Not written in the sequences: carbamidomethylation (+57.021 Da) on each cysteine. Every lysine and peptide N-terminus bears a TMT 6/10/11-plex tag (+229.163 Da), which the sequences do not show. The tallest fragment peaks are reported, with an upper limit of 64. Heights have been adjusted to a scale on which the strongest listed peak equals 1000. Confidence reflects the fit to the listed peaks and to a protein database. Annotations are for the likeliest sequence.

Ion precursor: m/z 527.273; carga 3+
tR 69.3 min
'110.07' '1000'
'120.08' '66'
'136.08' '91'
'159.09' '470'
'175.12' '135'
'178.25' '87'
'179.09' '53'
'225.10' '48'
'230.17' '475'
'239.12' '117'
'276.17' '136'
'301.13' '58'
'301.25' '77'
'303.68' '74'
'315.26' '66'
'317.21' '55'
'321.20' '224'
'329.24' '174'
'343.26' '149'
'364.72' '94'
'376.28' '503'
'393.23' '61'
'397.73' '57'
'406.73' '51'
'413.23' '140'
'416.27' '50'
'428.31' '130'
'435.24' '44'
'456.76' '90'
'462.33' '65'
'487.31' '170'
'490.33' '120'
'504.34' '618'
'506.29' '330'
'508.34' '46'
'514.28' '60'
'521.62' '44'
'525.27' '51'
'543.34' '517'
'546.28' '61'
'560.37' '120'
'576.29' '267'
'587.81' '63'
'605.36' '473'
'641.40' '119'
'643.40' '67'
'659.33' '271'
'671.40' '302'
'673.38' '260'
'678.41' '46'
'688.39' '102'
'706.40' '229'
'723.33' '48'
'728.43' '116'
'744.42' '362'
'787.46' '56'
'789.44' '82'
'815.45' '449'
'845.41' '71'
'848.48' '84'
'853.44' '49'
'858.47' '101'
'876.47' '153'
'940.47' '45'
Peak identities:
ion	m/z
y1+	175.12
y2+	276.17
y3+	413.23
y4+	576.29
y5+	723.33
b1+	329.24
b2+	428.31
b3+	543.34
b4+	671.40
y5-CH4SO+	659.33
y6-CH4SO+	845.41
a1+	301.25
a4+	643.40
Imm-H	110.07
Imm-Y	136.08
Imm-W	159.09
tag ion	230.17
Putative IDs:
  VVDQWM[Oxidation]YHTR (99%)
Molecular formula: C68[13C]4H107N18[15N]O19S
Monoisotopic mass: 1578.7816 Da
Matched intensity: 40%
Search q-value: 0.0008
From protein: CoA-substrate-specific enzyme activase (Dhaf_2933, B8FYN3)
Protein positions: 903-912

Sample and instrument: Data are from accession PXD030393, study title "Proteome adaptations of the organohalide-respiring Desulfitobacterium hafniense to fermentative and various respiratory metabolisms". The specimen is from Desulfitobacterium hafniense DCB-2. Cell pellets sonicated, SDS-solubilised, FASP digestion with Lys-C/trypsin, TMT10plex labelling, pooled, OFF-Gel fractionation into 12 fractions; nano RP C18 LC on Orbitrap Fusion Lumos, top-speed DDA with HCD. Recorded for this sample: strain: DCB-2; material: cells; extract: OFF-Gel peptide fraction; fraction: 09. Protease used: trypsin. Fragment spectra were generated by HCD and measured on Orbitrap Fusion Lumos.